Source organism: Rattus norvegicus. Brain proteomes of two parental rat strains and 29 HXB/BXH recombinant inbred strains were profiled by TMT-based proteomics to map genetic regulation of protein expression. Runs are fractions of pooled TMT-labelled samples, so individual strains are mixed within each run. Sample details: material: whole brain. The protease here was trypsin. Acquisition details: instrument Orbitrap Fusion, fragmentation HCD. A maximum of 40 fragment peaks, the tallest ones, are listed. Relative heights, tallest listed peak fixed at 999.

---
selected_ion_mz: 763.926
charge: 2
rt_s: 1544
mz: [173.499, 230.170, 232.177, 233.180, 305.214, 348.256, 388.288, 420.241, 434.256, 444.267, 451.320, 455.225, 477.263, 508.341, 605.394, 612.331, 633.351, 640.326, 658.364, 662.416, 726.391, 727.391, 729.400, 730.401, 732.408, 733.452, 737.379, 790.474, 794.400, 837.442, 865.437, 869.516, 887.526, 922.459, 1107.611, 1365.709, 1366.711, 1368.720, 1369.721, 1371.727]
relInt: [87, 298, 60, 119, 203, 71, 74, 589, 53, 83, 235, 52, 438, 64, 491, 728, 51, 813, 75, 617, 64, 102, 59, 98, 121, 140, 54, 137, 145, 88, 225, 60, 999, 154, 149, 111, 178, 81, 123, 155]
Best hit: (+304.21)-DGYPGAGPGK(+304.21) (0.99)
Calculated monoisotopic mass: 1525.8386 Da; Matched intensity: 75%; Bonds covered: 9 of 9; Protein match: Disks large-associated protein 3 (Dlgap3, P97838); Residues: 340-349; Protein's organism: Rattus norvegicus
Annotated peaks:
451.32,y1
508.34,y2
605.39,y3
662.42,y4
733.45,y5
790.47,y6
887.53,y7
444.27,y7^2
1107.61,y9
420.24,b1
477.26,b2
640.33,b3
737.38,b4
794.40,b5
865.44,b6
922.46,b7
612.33,a3
837.44,a6
305.21,cleaved tag